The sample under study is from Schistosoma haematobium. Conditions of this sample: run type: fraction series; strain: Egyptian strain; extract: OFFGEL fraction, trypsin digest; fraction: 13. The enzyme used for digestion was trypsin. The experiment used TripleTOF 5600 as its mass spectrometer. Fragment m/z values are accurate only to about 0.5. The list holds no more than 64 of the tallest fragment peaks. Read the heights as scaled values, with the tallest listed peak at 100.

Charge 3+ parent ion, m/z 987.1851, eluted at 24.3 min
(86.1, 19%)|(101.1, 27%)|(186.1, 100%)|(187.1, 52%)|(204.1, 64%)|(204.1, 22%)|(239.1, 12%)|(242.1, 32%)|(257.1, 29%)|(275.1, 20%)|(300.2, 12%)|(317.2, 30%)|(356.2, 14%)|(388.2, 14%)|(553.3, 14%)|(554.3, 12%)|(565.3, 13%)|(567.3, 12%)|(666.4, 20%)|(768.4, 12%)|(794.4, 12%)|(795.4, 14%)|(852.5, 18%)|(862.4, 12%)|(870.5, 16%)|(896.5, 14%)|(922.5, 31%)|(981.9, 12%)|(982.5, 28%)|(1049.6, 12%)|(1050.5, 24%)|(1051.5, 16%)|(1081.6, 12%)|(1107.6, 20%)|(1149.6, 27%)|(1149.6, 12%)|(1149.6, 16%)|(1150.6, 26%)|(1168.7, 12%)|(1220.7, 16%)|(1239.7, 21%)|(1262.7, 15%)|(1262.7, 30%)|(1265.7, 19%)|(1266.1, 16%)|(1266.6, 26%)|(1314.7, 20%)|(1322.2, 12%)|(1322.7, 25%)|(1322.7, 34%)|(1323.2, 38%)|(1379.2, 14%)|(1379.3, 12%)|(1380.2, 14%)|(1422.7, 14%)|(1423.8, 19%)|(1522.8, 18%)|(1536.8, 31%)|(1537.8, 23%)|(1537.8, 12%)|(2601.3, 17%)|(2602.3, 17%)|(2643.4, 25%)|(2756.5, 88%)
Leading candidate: AGQVESNHVQVLC(cam)NPSASVITHSNLLQG
Estimated probability: 0.99
Calculated mass: 2958.4618 Da
Precursor mass error: +24.2 ppm
Intensity explained: 53%
Backbone bonds with an ion: 16 of 27
Protein match: Titin (MS3_00001423, A0A095CAB5)
Position in protein: 511-538
Taxon: Schistosoma haematobium
Precursor neutral mass: 2958.533 Da
Peptide ends: one end was not made by the enzyme
Marked peaks: [(204.1, "y2"), (317.2, "y3"), (768.4, "y7"), (982.5, "y9"), (1081.6, "y10"), (1168.7, "y11"), (1239.7, "y12"), (1423.8, "y14"), (257.1, "b3"), (356.2, "b4"), (922.5, "b9"), (1050.5, "b10"), (1149.6, "b11"), (1262.7, "b12"), (1422.7, "b13"), (1536.8, "b14"), (896.5, "b17^2"), (1265.7, "b24^2"), (2643.4, "b25"), (1322.2, "b25^2"), (2756.5, "b26"), (186.1, "y2-H2O"), (300.2, "y3-NH3"), (239.1, "b3-H2O"), (101.1, "a2"), (795.4, "a8"), (86.1, "L/I immonium"), (1051.5, "b10 13C")]